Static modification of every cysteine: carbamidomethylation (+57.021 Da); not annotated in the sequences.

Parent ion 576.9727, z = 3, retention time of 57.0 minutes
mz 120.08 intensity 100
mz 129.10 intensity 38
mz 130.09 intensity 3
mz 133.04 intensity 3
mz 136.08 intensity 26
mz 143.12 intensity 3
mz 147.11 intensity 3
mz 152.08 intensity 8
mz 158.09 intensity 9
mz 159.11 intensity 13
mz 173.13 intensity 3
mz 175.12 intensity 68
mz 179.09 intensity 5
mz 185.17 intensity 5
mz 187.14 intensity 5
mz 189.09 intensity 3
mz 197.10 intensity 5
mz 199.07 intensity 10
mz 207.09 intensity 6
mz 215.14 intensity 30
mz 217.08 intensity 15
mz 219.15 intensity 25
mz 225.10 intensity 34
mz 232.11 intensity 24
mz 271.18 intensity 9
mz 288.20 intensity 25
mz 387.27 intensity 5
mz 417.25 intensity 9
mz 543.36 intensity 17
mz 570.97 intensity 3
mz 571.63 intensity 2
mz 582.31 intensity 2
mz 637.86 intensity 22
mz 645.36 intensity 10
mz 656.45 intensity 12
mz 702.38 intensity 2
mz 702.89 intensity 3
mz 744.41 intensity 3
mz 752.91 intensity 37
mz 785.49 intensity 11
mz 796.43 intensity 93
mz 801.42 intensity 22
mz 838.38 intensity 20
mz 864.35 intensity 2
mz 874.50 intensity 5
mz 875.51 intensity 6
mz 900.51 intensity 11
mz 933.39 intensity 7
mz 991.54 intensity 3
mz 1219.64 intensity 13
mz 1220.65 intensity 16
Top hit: HSTEAFRDELGVVLR
Chance of being right: 0.99
PTMs: none
Molecular formula: C75H121N23O24
Calculated mass: 1727.8955 Da
Share of listed intensity explained: 58%
Measured neutral mass: 1727.896 Da
Order not fixed by the main ion series: A5-R7, G11-V12
Labelled peaks:
- 120.08: Imm-F
- 158.09: y1-NH3
- 175.12: y1
- 189.09: internal-ST
- 197.10: a2
- 207.09: b2-H2O
- 225.10: b2
- 271.18: y2-NH3
- 288.20: y2
- 387.27: y3
- 543.36: y5
- 570.97: parent-H2O^3
- 637.86: y11^2
- 656.45: y6
- 702.38: y12^2
- 702.89: y12^2+i
- 752.91: y13^2
- 785.49: y7
- 796.43: y14^2
- 900.51: y8

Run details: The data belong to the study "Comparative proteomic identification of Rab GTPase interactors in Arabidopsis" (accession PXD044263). Sample source (organism): Arabidopsis thaliana. Recorded for this sample: strain: Col-0; material: roots; treatment: naphthyl acetic acid; dose: 5 µM; time: 3 days after treatment (17 days growth); medium: 0.3x Murashige and Skoog, 1% sucrose, liquid; extract: anti-GFP co-immunoprecipitation of crosslinked microsomes. The digestion used trypsin. The mass spectrometer was Q Exactive.